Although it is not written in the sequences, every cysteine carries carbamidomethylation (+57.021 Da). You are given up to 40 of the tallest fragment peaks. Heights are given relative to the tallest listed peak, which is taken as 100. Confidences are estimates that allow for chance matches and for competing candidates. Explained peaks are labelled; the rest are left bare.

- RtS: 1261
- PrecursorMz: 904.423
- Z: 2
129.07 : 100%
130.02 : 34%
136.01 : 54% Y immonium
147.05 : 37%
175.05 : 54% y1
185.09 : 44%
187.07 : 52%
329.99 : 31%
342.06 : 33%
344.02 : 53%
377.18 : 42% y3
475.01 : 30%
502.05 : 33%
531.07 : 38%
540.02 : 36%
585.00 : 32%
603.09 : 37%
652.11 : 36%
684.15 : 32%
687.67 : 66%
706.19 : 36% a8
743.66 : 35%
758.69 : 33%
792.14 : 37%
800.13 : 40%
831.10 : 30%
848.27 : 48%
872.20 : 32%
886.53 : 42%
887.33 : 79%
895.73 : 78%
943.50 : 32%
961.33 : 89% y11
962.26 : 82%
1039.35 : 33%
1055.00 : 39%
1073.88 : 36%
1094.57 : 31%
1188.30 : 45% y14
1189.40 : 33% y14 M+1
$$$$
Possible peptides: {"GPSNYTGGLGGAGGVADAMR": "possible, 60%"}
Neutral mass: 1806.831 Da

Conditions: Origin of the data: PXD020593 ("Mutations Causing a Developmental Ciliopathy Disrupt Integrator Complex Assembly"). Species in the dataset: Drosophila melanogaster and Homo sapiens. Recorded for this sample: strain: S2. Proteolytic enzyme: trypsin. Spectra from Orbitrap Fusion. Fragment tolerance: 0.5 m/z.